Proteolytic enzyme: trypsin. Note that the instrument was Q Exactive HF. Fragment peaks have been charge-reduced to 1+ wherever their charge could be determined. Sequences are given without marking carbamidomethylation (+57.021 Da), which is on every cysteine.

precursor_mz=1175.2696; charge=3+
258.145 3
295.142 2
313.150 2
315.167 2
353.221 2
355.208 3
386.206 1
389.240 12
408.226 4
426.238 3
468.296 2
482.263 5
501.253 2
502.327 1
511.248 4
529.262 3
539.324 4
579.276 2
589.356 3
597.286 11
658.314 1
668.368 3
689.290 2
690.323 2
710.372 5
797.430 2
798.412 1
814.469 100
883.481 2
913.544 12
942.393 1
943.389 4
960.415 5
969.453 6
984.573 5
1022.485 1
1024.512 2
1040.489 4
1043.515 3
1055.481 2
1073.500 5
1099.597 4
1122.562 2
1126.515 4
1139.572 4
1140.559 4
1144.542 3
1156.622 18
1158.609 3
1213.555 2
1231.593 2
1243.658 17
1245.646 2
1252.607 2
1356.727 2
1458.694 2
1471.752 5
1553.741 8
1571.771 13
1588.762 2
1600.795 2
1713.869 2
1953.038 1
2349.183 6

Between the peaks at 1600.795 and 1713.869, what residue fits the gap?
The spacing of 113.074 matches leucine or isoleucine (L/I), whose residue mass is 113.084.

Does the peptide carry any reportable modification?
Yes. To report: deamidation on N7.

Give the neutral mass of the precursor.
3522.787 Da [(m/z − 1.00728) × 3].

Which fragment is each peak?
  389.24 y3
  502.33 y4
  589.36 y5
  814.47 y7
  913.54 y8
  984.57 y9
  1099.60 y10
  1156.62 y11
  1243.66 y12
  1356.73 y13
  1471.75 y14
  1600.80 y15
  1713.87 y16
  1953.04 y19
  529.26 b5
  689.29 b6
  960.42 b9
  1073.50 b10
  1144.54 b11
  1458.69 b14
  1571.77 b15
  258.15 y2-H2O
  797.43 y7-NH3
  1139.57 y11-NH3
  511.25 b5-H2O
  942.39 b9-H2O
  943.39 b9-NH3
  1055.48 b10-H2O
  1126.52 b11-H2O
  1213.56 b12-H2O
  1553.74 b15-H2O
  295.14 int PQS-H2O
  313.15 int PQS
  315.17 int SLN
  353.22 int LPAA
  386.21 int ASLN
  426.24 int PQSI
  482.26 int PAALE
  597.29 int PAALED

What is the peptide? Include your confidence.
EATNLCN[+0.9840]GVLASLNLPAALEDLSGDAVPQSILEK
Match confidence: very likely, 95%
Other possibilities: n/a